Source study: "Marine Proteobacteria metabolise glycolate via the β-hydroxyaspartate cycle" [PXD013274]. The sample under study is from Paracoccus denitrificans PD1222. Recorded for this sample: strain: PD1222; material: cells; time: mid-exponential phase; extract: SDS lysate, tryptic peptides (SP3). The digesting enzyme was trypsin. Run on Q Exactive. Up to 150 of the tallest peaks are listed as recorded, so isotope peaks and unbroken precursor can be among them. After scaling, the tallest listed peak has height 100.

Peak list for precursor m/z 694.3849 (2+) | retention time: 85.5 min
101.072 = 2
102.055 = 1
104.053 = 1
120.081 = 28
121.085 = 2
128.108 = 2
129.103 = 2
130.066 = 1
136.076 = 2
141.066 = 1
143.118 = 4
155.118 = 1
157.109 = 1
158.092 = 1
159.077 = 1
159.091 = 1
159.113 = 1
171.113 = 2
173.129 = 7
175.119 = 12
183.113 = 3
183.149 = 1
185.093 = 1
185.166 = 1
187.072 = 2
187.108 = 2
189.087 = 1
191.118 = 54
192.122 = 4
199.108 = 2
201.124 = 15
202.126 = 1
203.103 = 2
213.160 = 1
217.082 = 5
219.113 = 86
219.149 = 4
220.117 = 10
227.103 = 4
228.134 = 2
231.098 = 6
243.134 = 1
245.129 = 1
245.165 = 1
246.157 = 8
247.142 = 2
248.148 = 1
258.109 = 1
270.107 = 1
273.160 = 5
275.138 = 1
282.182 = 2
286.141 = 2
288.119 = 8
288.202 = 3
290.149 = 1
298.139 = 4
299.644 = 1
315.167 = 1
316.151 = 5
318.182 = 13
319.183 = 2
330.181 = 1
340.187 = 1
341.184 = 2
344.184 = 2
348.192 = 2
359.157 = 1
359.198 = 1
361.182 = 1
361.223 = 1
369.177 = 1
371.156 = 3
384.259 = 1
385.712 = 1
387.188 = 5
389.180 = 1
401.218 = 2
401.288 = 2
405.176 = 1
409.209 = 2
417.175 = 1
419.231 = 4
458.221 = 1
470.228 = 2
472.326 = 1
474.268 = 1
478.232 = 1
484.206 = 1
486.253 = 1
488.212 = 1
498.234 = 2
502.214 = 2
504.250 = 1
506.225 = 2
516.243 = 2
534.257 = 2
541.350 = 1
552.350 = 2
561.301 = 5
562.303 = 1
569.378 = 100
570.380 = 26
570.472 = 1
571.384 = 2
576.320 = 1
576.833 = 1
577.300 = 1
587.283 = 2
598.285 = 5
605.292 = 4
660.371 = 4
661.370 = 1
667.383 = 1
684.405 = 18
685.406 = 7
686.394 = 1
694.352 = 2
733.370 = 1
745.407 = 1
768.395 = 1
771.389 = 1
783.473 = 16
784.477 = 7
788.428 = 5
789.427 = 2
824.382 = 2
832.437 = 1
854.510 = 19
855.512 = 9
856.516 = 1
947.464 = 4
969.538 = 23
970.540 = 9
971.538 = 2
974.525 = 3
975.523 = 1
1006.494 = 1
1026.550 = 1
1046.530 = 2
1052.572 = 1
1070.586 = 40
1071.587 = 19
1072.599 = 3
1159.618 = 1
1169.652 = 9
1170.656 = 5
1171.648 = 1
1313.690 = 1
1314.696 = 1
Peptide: AFVTDAVDPALLR
Estimated probability: 0.99
Mods: none
Chemical formula: C63H102N16O19
Precursor mass error: +3.3 ppm
Bond coverage: 11 of 12
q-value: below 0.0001
Protein: 3-dehydroquinate synthase (aroB, A1B1J4)
Protein positions: 348-360
Protein's organism: Paracoccus denitrificans
Observed mass: 1386.755 Da
Assigned peaks: y1 at 175.119; y2 at 288.202; y3 at 401.288; y4 at 472.326; y5 at 569.378; y6 at 684.405; y7 at 783.473; y8 at 854.510; y9 at 969.538; y10 at 1070.586; y11 at 1169.652; b2 at 219.113; b3 at 318.182; b4 at 419.231; b5 at 534.257; b6 at 605.292; y1-18 at 157.109; y1-17 at 158.092; y3-17 at 384.259; y5-17 at 552.350; y6-17 at 667.383; y10-18 at 1052.572; y11-18(2+) at 576.320; b4-18 at 401.218; b5-18 at 516.243; b6-18 at 587.283; a2 at 191.118; a6 at 577.300; internal-AV-28 at 143.118; internal-DA-28 at 159.077; internal-AV at 171.113; internal-VT-28 at 173.129; internal-VT-18 at 183.113; internal-DA at 187.072; internal-TD-28 at 189.087; internal-VT at 201.124; internal-TD at 217.082; internal-FV-28 at 219.149; internal-FV at 247.142; internal-TDA-18 at 270.107; internal-PAL at 282.182; internal-DAV at 286.141; internal-TDA at 288.119; internal-VTD-18 at 298.139; internal-VTD at 316.151; internal-FVT-18 at 330.181; internal-FVT at 348.192; internal-VTDA at 387.188; Imm-F at 120.081; Imm-F M+1 at 121.085; a2 M+1 at 192.122; internal-VT M+1 at 202.126; b2 M+1 at 220.117; internal-FV M+1 at 248.148; b3 M+1 at 319.183; y5 M+1 at 570.380; y5 M+2 at 571.384; y6 M+1 at 685.406; y7 M+1 at 784.477; y8 M+1 at 855.512; y8 M+2 at 856.516; y9 M+1 at 970.540; y9 M+2 at 971.538; y10 M+1 at 1071.587; y10 M+2 at 1072.599; y11 M+1 at 1170.656